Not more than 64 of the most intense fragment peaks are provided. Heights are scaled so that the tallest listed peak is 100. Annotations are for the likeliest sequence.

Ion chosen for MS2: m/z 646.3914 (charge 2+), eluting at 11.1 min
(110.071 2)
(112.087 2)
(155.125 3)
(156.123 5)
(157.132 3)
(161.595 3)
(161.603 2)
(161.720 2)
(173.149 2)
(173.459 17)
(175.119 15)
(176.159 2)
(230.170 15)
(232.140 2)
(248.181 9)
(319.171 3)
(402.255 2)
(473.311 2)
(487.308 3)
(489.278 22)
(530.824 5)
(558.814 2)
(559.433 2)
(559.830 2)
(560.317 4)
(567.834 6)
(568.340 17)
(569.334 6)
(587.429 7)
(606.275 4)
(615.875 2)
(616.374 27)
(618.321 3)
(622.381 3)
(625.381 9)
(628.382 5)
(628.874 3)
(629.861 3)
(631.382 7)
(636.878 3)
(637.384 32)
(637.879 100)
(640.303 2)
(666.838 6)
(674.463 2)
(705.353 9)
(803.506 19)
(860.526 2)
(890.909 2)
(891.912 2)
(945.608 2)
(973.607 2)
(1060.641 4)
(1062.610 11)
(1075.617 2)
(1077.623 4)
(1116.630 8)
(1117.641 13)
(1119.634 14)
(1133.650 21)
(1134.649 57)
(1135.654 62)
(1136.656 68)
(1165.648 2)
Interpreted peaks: y1 +R (175.119), y2 +G (232.140), y3 +S (319.171), y5 +GL (489.278), y6 +E (618.321), y7 +S (705.353), b1 +[+229.1629]-K[+229.1629] (587.429), b2 +S (674.463), b3 +E (803.506), b4 +G (860.526), b5 +L (973.607), b5 2+ (487.308), b6 +S (1060.641), b6 2+ (530.824), a1 (559.433), a5 (945.608), parent-H2O 2+ (637.384), parent-NH3 2+ (637.879), immonium R-NH3 (112.087), whole tag (230.170)
Peptide matches:
1. [+229.1629]-K[+229.1629]SEGLSGR, probability 99%
Elemental formula: C49[13C]8H100N14[15N]2O17; Theoretical neutral mass: 1290.7661 Da; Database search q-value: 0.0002; Organism: Homo sapiens; Measured neutral mass: 1290.768 Da

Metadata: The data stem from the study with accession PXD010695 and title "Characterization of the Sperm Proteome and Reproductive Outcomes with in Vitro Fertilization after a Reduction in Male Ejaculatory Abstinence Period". Material from Homo sapiens was analysed. Digestion of the proteins employed trypsin. Instrument: Orbitrap Fusion; fragmentation: HCD.